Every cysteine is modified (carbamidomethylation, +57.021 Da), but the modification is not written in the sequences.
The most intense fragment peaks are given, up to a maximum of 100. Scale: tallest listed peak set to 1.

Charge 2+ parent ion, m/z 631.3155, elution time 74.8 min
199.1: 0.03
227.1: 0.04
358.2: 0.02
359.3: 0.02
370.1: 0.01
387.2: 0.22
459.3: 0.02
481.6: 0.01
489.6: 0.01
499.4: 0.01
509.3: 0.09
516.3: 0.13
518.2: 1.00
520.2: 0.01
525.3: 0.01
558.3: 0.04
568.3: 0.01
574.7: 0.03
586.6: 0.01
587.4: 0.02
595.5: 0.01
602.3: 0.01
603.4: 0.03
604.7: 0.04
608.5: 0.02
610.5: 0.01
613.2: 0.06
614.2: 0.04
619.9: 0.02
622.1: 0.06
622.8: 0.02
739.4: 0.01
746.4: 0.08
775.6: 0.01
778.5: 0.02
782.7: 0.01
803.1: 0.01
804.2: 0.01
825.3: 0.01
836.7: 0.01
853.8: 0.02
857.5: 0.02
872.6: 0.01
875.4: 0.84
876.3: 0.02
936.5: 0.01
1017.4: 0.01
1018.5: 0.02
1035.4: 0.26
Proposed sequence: LLCPFDGPNTK (almost certain)
PTMs: only the fixed ones | Elemental formula: C56H88N14O17S | Calculated mass: 1260.6173 Da | Intensity explained: 80% | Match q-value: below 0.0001 | Protein: Glutamate synthase, large subunit (gltB, A0A0H3KEH4) | Location: 1185-1195 | Protein's organism: Staphylococcus aureus | Measured neutral mass: 1260.616 Da | Stretches of unproven order: P4-D6, G7-K11
Assignments:
* 199.1 = a2
* 227.1 = b2
* 387.2 = b3
* 509.3 = y9-H2O++
* 516.3 = y5
* 518.2 = y9++
* 574.7 = y10++
* 603.4 = a5
* 746.4 = b6
* 875.4 = y8
* 876.3 = y8 isotope
* 1035.4 = y9

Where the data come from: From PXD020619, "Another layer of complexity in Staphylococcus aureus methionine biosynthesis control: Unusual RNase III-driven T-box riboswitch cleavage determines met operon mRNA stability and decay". Origin (species): Staphylococcus aureus subsp. aureus str. Newman. For digestion, trypsin was used. Fragmentation was done with CID. MS2 resolution: low (0.5 m/z tolerance).